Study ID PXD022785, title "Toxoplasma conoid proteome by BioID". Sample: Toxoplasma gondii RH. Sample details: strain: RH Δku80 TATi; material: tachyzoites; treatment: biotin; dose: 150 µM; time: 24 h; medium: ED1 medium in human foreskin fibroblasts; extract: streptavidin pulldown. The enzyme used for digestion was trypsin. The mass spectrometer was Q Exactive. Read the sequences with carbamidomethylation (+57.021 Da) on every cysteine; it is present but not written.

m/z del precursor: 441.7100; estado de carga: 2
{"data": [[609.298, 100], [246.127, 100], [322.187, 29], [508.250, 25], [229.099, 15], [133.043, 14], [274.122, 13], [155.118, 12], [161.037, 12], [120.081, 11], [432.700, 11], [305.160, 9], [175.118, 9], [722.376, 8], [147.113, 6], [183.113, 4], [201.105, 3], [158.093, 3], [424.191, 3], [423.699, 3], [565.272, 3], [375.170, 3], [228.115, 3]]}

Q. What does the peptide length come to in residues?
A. 7 residues long.

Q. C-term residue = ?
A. Arginine, written R.

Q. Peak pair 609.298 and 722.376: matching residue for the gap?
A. Difference 113.078, in line with leucine or isoleucine (L/I) (residue mass 113.084).

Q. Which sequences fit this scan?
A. CLTGEFR [99%]

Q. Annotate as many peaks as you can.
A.
120.081,immonium F
133.043,a1
158.093,y1-NH3
175.118,y1
246.127,a2
274.122,b2
305.160,y2-NH3
322.187,y2
375.170,b3
432.700,precursor-H2O++
508.250,y4
609.298,y5
722.376,y6

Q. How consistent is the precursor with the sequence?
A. Calc. m/z 441.7105, error -1.2 ppm.

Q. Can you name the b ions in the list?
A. b2 and b3.